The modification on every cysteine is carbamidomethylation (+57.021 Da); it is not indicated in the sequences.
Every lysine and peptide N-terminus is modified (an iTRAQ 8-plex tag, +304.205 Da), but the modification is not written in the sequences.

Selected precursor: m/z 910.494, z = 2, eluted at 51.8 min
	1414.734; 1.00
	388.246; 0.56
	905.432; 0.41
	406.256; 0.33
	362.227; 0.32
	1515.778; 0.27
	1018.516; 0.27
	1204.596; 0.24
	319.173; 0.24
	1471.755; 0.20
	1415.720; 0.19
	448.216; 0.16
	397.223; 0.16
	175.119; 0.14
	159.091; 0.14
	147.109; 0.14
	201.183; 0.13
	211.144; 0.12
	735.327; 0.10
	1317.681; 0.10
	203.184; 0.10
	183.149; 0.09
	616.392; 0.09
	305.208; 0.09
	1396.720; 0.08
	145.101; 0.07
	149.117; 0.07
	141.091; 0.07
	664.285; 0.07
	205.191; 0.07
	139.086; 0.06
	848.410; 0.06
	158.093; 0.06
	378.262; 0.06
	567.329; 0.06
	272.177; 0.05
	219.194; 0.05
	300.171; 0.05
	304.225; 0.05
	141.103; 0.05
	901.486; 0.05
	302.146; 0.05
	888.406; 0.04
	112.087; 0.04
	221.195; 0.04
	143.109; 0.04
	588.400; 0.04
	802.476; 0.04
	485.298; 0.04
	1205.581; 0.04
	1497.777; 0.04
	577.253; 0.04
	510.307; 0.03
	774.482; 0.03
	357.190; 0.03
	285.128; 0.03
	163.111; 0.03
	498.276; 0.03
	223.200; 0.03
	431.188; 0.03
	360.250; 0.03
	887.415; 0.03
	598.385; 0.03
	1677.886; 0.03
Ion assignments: {"y(1) +R": 175.119, "y(3) +GS": 319.173, "y(4) +E": 448.216, "y(5) +E": 577.253, "y(6) +S": 664.285, "y(7) +A": 735.327, "y(8) +L": 848.410, "y(9) +G": 905.432, "y(10) +I": 1018.516, "y(11) +W": 1204.596, "y(12) +L": 1317.681, "y(13) +P": 1414.734, "b(1) +T": 406.256, "b(3) +PL": 616.392, "b(4) +W": 802.476, "y(1)-NH3": 158.093, "y(3)-NH3": 302.146, "y(4)-NH3": 431.188, "y(9)-H2O": 887.415, "y(9)-NH3": 888.406, "y(13)-H2O": 1396.720, "b(2)-H2O": 485.298, "b(3)-H2O": 598.385, "a(1)": 378.262, "a(3)": 588.400, "a(4)": 774.482, "precursor-H2O^2": 901.486, "internal PL-CO": 183.149, "internal PL": 211.144, "internal LW-CO": 272.177, "internal LW": 300.171, "internal WIG": 357.190, "internal PLW": 397.223, "internal PLWI": 510.307, "internal PLWIG": 567.329, "immonium R-NH3": 112.087, "immonium W": 159.091}
Matches:
1) TPLWIGLASEEGSR (99%)
PTMs: only the fixed ones
Elemental formula: C74[13C]7H130N21[15N]O25
Calculated mass: 1818.9783 Da
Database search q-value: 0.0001
Order taken from the database: G12-S13

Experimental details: The biological source of the sample is Capra hircus. Protease: trypsin. The peptides were measured on Q Exactive HF.